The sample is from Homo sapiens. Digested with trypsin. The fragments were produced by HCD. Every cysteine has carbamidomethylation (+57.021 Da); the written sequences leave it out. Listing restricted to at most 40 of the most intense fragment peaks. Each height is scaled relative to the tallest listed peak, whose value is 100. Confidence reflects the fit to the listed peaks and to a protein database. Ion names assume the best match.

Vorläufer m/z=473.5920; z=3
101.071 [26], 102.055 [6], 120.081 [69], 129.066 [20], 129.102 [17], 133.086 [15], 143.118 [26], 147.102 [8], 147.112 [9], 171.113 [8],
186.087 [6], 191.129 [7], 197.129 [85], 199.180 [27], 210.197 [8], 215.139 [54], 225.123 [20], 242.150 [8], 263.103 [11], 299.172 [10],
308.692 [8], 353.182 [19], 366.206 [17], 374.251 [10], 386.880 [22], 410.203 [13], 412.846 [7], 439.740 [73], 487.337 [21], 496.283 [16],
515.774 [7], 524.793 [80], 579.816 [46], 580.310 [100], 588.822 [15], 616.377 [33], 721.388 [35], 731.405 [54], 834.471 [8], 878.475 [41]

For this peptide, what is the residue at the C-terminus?
The residue is lysine (K).

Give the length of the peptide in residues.
Its length is 12 residues.

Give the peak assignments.
immonium Q at 101.07, a1 at 102.06, immonium F at 120.08, y1-H2O at 129.10, int. GL-CO at 143.12, y1 at 147.11, int. GL at 171.11, int. QG at 186.09, a2 at 215.14, b2-H2O at 225.12, int. IQ at 242.15, int. FD at 263.10, int. IQG at 299.17, y5^2+ at 308.69, b3-H2O at 353.18, y6^2+ at 366.21, y3 at 374.25, b4-H2O at 410.20, y7^2+ at 439.74, y4 at 487.34, y8^2+ at 496.28, y9^2+ at 524.79, y10-H2O^2+ at 579.82, y10-NH3^2+ at 580.31, y10^2+ at 588.82, y5 at 616.38, y6 at 731.41, y7 at 878.48

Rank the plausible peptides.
{"EIQGLFDELRAK": "confident"}

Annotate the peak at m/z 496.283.
m/z 496.283 represents y8^2+, namely the last 8 residues (LFDELRAK), charge 2+.

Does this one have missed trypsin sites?
1 skipped, after R10.

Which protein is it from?
Mitogen-activated protein kinase kinase kinase 11 (MAP3K11, Q16584), residues 402 to 413.

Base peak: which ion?
The peak at m/z 580.310 comes from y10-NH3^2+, that is, the last 10 residues (QGLFDELRAK), charge 2+ after loss of ammonia.